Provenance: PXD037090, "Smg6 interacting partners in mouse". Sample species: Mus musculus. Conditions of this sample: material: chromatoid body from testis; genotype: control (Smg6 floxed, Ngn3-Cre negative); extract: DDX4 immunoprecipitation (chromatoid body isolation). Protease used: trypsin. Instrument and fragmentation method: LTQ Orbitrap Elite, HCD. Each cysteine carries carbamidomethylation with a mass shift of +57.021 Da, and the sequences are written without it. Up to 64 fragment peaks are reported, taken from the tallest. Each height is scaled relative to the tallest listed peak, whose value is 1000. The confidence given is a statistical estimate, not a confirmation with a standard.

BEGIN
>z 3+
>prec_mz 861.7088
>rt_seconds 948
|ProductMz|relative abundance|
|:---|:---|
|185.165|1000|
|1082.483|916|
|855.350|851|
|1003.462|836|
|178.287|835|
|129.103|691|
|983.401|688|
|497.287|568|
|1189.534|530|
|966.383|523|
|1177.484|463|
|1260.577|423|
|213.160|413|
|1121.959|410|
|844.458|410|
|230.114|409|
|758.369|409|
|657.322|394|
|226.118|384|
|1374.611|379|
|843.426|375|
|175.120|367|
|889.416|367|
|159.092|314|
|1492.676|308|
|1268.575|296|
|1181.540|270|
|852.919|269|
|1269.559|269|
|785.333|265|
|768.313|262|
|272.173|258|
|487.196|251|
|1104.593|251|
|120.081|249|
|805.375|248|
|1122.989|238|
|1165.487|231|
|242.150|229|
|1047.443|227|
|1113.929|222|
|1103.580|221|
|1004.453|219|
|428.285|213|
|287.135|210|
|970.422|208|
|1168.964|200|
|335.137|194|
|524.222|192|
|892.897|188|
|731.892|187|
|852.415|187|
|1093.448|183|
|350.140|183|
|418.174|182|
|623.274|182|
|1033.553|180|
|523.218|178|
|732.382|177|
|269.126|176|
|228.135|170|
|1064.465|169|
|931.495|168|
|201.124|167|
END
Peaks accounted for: 159.092 is Imm-W | 175.120 is y1 | 185.165 is a2 | 213.160 is b2 | 272.173 is y2 | 497.287 is y4 | 657.322 is y5 | 758.369 is y6 | 889.416 is y7 | 1003.462 is y8 | 1093.448 is y19^2 | 1121.959 is y20^2 | 1177.484 is y21-NH3^2 | 1189.534 is y9 | 1260.577 is y10 | 1374.611 is y11
Candidate: VLQGDDGDASNHNAWNMTCPQPR
Est. probability: 99%
Other possibilities: none close
Mods: only the fixed ones | Elemental formula: C105H159N35O38S2 | Precursor error: +0.7 ppm | Share of listed intensity explained: 34% | Backbone bonds with an ion: 13 of 22 | Neutral mass: 2582.105 Da | Order taken from the database: V1-L2, D5-H12, P20-Q21